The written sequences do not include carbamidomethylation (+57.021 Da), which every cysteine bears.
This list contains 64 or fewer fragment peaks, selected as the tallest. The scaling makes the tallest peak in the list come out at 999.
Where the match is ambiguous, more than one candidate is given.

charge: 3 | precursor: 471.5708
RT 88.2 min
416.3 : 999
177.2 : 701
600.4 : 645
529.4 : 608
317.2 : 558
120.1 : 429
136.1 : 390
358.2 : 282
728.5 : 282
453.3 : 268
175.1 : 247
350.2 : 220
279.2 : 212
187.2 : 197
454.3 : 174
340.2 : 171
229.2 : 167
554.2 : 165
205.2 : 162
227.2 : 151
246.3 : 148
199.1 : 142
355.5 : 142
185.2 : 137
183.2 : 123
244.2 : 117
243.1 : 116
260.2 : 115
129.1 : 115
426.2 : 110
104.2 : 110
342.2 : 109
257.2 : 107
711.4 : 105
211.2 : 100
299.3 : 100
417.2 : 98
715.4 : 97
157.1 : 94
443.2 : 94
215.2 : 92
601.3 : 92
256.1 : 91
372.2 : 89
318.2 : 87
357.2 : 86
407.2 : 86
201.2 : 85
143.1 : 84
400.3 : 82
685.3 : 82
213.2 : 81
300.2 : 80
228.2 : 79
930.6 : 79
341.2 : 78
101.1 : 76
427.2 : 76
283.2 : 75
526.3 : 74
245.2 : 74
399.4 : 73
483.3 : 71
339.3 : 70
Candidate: GFYDAMQALVAAR, probability 99%
Mods: none
Formula: C63H97N17O18S
Matched intensity: 61%
Cleavages seen: 10 of 12
Neutral mass: 1411.691 Da
Residues the ladder does not order: G1-F2, Y3-D4
Peak annotations:
- immonium M, 104.2
- immonium F, 120.1
- immonium Y, 136.1
- y_1-H2O, 157.1
- y_1, 175.1
- a_2, 177.2
- b_2, 205.2
- y_2-NH3, 229.2
- y_2, 246.3
- y_3, 317.2
- a_3, 340.2
- b_3-H2O, 350.2
- y_4-NH3, 399.4
- b_7++, 407.2
- y_4, 416.3
- y_4 M+1, 417.2
- b_4, 483.3
- a_5, 526.3
- y_5, 529.4
- b_5, 554.2
- y_6, 600.4
- y_6 M+1, 601.3
- b_6, 685.3
- y_7-NH3, 711.4
- y_7, 728.5
- y_9, 930.6

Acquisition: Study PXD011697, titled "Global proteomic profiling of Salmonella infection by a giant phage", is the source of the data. The sample derives from Salmonella phage SPN3US. Sample details: material: cells; medium: M9CA medium with glucose. Cleaved with trypsin. Instrument | Orbitrap Fusion Lumos. Fragment m/z values are accurate only to about 0.5.